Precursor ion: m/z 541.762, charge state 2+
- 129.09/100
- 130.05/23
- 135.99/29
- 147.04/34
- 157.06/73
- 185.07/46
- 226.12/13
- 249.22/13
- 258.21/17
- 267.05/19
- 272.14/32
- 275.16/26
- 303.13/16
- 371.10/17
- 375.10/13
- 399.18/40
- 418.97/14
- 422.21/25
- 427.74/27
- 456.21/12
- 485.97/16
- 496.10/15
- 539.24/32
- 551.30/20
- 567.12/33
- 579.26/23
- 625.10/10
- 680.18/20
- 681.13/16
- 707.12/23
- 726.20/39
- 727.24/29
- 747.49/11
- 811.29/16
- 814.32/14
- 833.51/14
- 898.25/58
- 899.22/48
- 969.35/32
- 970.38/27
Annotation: 129.09 is y1-H2O+; 147.04 is y1+; 157.06 is a2+; 185.07 is b2+; 272.14 is b3+; 275.16 is y2+; 422.21 is y3+; 551.30 is y4+; 680.18 is y5+; 811.29 is y6+; 898.25 is y7+; 969.35 is y8+
Putative peptide: LASMEEFQK (almost certain, 99%)
Mods: none
Theoretical neutral mass: 1081.5114 Da
Bond coverage: 8 of 8
Order not fixed by the main ion series: none

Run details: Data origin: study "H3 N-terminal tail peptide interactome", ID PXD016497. Biological source: Xenopus laevis. The study asks why the histone variant H3.3, and in particular its serine 31, is required for Xenopus gastrulation. Biotinylated H3.3 N-terminal tail peptides (wild type, S31A, phospho-mimic S31D) were used as baits in pull-downs from interphase or mitotic Xenopus egg extracts to identify proteins attracted or repelled by the S31 change. Recorded for this sample: material: egg extract; extract: biotinylated H3.3 N-terminal tail peptide pull-down, streptavidin beads. Enzyme used for proteolysis: trypsin. For these measurements the instrument was Orbitrap Fusion and fragmentation was done by HCD. The fragment scans are low resolution (about ±0.5 m/z).